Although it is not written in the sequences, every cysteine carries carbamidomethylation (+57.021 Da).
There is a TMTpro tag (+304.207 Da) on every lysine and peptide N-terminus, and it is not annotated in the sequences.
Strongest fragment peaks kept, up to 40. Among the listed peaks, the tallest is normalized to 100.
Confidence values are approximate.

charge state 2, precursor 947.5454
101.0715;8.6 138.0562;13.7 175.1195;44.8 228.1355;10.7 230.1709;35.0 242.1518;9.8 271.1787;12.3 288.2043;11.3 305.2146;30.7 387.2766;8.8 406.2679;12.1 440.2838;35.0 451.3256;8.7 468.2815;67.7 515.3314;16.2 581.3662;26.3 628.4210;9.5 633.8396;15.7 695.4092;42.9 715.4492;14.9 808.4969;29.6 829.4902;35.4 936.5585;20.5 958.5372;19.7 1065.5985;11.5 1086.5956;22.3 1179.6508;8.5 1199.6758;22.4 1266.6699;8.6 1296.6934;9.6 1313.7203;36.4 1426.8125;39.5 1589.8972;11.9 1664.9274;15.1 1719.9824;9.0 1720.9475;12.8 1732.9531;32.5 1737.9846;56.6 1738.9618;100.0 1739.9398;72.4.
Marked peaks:
- 101.0715: immonium Q
- 175.1195: y1+
- 228.1355: int(LN)
- 242.1518: int(LQ)
- 271.1787: y2-NH3+
- 288.2043: y2+
- 305.2146: tag ion
- 387.2766: y3+
- 440.2838: a1+
- 468.2815: b1+
- 515.3314: y4+
- 581.3662: b2+
- 628.4210: y5+
- 695.4092: b3+
- 715.4492: y6+
- 808.4969: b4+
- 829.4902: y7+
- 936.5585: b5+
- 958.5372: y8+
- 1065.5985: b6+
- 1086.5956: y9+
- 1179.6508: b7+
- 1199.6758: y10+
- 1266.6699: b8+
- 1296.6934: y11-NH3+
- 1313.7203: y11+
- 1426.8125: y12+
- 1719.9824: b12+
Ranking: {"YLNLQENSIQVIR": "99%"}
Formula: C78[13C]7H141N21[15N]2O25; Calculated monoisotopic mass: 1893.0645 Da; Intensity explained: 62%; Backbone bonds with an ion: 12 of 12; Organism: Mus musculus

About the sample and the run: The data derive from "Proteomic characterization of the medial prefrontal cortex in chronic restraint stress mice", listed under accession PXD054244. Species sampled: Mus musculus. Recorded for this sample: material: medial prefrontal cortex. enzyme=trypsin. Source instrument: Orbitrap Fusion Lumos.